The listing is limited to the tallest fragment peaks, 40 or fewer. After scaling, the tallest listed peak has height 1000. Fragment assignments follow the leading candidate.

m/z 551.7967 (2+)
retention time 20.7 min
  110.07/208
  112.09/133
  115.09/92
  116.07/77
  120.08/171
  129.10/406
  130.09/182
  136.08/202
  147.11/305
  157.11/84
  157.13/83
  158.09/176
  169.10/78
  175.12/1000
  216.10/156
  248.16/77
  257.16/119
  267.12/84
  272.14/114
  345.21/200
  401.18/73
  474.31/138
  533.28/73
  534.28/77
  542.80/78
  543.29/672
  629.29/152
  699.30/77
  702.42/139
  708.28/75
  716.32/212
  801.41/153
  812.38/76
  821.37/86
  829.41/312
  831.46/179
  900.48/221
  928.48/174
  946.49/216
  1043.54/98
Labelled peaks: y1 at 175.12, y4 at 474.31, y6 at 702.42, y7 at 831.46, y8 at 946.49, b2 at 272.14, b3 at 401.18, b5 at 629.29, b6 at 716.32, b7 at 829.41, b8 at 928.48, y1-18 at 157.11, y1-17 at 158.09, y2-17 at 257.16, b6-17 at 699.30, b7-17 at 812.38, a7 at 801.41, a8 at 900.48, precursor-18^2+ at 542.80, precursor-17^2+ at 543.29, imm R-17 at 112.09
Hits: {"RDEVESLVR": "almost certain, 99%"}
Calculated mass: 1101.5778 Da; Matched intensity: 62%; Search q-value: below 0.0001; Neutral mass: 1101.579 Da; Residues the ladder does not order: V4-E5

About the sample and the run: Protease used: trypsin. Note that fragmentation was by HCD.